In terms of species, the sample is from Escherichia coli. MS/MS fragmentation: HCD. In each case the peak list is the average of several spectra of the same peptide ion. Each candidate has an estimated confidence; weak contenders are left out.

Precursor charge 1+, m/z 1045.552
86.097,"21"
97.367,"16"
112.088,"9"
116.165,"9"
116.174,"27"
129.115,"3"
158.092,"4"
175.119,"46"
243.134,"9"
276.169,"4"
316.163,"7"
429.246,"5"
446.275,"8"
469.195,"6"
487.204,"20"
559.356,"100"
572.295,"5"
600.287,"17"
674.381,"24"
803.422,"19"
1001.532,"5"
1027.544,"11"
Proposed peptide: IEEDLLGTR
Conf.: very high, 99%
Modified residues: none | Molecular formula: C44H76N12O17 | Intensity explained: 82% | Backbone bonds with an ion: 6 of 8 | Protein match: Aspartate ammonia-lyase (aspA, P0AC38) | Residues: 7-15 | Taxon: Escherichia coli
Labelled peaks: y1 at 175.119, y2 at 276.169, y4 at 446.275, y5 at 559.356, y6 at 674.381, y7 at 803.422, b2 at 243.134, b4 at 487.204, b5 at 600.287, y4-17 at 429.246, b4-18 at 469.195, a5 at 572.295, precursor-18 at 1027.544, L/I immonium at 86.097, R-17 immonium at 112.088, R immonium at 129.115